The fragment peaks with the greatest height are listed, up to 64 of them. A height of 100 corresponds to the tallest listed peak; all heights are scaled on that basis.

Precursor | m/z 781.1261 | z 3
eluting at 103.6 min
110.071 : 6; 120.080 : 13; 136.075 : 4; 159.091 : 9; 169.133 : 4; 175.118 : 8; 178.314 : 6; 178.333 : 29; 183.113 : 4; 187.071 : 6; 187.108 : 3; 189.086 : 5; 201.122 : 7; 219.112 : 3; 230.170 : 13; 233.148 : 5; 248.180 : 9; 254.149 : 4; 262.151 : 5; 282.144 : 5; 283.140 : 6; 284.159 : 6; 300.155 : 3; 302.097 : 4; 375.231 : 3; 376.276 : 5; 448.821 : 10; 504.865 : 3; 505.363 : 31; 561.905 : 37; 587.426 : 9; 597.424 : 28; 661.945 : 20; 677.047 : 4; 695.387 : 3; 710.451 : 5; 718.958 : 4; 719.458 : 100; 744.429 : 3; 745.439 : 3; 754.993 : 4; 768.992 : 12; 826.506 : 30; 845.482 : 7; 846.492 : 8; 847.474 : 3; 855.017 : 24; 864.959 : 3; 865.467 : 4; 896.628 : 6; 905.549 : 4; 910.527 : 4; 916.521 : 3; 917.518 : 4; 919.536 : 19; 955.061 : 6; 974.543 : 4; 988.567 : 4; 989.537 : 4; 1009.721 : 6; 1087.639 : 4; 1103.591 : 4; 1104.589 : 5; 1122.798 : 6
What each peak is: 233.148 y2, 587.426 b1, 896.628 b4, 448.821 b4^2, 1009.721 b5, 505.363 b5^2, 1122.798 b6, 561.905 b6^2, 597.424 b7^2, 661.945 b8^2, 719.458 b9^2, 768.992 b10^2, 826.506 b11^2, 855.017 b12^2, 919.536 b13^2, 955.061 b14^2, 710.451 b9-18^2, 910.527 b13-18^2, 183.113 int(LS-18), 187.071 int(GE), 189.086 int(ST), 201.122 int(LS), 302.097 int(DGE), 230.170 whole tag
Peptide: [TMT6plex]-K[TMT6plex]PLVIIAEDVDGEALSTL (confidence 99%)
Modified residues: a TMT 6/10/11-plex tag on the N-terminus and a TMT 6/10/11-plex tag on K1; Chemical formula: C100[13C]8H183N21[15N]2O33; Calculated monoisotopic mass: 2340.3558 Da; Organism: Homo sapiens; Measured neutral mass: 2340.356 Da; Specificity: one end was not made by the enzyme; Order not shown by the fragments: P2-V4, L15-S16, T17-L18

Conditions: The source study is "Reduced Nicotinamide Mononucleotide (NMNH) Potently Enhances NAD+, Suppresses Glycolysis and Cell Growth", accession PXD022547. Species of origin: Homo sapiens. Conditions of this sample: material: cultured cells. The digestion used trypsin. MS instrument: Orbitrap Fusion Lumos | fragmentation: HCD.